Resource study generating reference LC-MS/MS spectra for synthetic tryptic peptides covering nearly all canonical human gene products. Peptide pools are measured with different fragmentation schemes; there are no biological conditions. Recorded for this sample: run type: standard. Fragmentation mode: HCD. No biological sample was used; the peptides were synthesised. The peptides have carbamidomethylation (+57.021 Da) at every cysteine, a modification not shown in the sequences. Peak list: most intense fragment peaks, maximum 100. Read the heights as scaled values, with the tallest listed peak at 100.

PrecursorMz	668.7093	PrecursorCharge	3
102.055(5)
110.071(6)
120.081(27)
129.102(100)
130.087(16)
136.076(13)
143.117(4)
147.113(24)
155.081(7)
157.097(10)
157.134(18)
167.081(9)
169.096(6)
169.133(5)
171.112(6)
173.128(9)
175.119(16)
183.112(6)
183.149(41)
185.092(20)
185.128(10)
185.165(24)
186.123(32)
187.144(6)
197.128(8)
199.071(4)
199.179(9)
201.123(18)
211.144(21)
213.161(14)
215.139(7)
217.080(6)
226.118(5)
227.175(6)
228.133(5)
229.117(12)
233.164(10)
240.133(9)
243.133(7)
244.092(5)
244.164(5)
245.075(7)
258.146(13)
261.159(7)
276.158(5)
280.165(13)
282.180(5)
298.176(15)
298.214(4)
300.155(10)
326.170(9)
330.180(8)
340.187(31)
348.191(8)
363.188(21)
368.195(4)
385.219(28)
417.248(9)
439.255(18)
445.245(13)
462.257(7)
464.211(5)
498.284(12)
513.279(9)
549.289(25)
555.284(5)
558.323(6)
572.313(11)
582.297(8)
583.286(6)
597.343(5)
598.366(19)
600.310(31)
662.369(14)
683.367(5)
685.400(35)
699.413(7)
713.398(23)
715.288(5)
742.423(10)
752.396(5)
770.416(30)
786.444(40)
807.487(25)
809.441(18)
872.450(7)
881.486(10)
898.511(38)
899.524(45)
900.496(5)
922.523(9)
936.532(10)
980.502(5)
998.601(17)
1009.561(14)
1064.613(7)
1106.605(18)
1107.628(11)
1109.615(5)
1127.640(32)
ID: RLDQSIGKPSLFISVSEK
Probability correct: 0.99
Modified residues: none
Cleavages seen: 15 of 17
Observed mass: 2003.106 Da
Order taken from the database: R1-D3
Interpreted peaks:
* 102.055 = immonium E
* 120.081 = immonium F
* 129.102 = y1-H2O+
* 130.087 = y1-NH3+
* 147.113 = y1+
* 258.146 = y2-H2O+
* 276.158 = y2+
* 280.165 = PSL-H2O internal
* 298.176 = PSL internal
* 330.180 = SLF-H2O internal
* 348.191 = SLF internal
* 363.188 = y3+
* 368.195 = b3-NH3+
* 385.219 = b3+
* 445.245 = PSLF internal
* 462.257 = y4+
* 498.284 = b9++
* 513.279 = b4+
* 549.289 = y5+
* 572.313 = a5+
* 582.297 = b5-H2O+
* 583.286 = b5-NH3+
* 600.310 = b5+
* 662.369 = y6+
* 685.400 = a6+
* 713.398 = b6+
* 742.423 = a7+
* 770.416 = b7+
* 809.441 = y7+
* 881.486 = b8-NH3+
* 898.511 = b8+
* 922.523 = y8+
* 1009.561 = y9+
* 1106.605 = y10+